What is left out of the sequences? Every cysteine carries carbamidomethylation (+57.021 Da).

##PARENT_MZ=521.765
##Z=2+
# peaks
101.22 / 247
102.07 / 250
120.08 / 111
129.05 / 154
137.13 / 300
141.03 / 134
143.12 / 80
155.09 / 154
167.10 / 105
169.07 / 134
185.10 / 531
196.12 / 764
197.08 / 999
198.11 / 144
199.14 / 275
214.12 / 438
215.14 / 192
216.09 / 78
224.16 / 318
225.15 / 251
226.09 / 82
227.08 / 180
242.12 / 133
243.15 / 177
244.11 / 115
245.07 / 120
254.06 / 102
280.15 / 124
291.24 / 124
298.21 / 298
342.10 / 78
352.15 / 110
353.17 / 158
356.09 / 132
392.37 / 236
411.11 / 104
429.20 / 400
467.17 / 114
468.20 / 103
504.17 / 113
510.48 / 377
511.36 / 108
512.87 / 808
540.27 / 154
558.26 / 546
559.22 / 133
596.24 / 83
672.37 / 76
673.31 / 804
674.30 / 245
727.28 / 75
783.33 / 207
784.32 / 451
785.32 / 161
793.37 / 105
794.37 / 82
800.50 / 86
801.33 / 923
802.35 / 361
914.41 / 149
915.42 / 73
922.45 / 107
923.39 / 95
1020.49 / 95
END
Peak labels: y1 +R(+10.01) (185.10), y2 +L (298.21), y3 +M (429.20), y4 +E (558.26), y5 +D (673.31), y6 +Q (801.33), y7 +L (914.41), b2 +QL (242.12), y1-H2O (167.10), y2-H2O (280.15), y4-H2O (540.27), y6-H2O (783.33), y6-NH3 (784.32), b2-H2O (224.16), b3-H2O (352.15), b3-NH3 (353.17), b4-H2O (467.17), b5-H2O (596.24), b6-H2O (727.28), a2 (214.12), a3 (342.10), parent-H2O++ (512.87), y4 iso1 (559.22), y5 iso1 (674.30), y6-NH3 iso1 (785.32), y6 iso1 (802.35), y7 iso1 (915.42)
Best hit: QLQDEMLR(+10.01)
Confidence in the match: confident, 99%
Other contenders: none close
Mods: a heavy SILAC label on R8
Theoretical neutral mass: 1041.5152 Da
Share of listed intensity explained: 53%
Neutral mass: 1041.515 Da
Order not fixed by the main ion series: none

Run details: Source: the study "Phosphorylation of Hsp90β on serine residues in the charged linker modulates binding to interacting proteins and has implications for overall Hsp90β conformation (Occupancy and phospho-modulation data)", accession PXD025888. Sample origin: Homo sapiens. The spectra were recorded on Orbitrap Fusion. Fragment masses are of low resolution, good to about 0.5 m/z.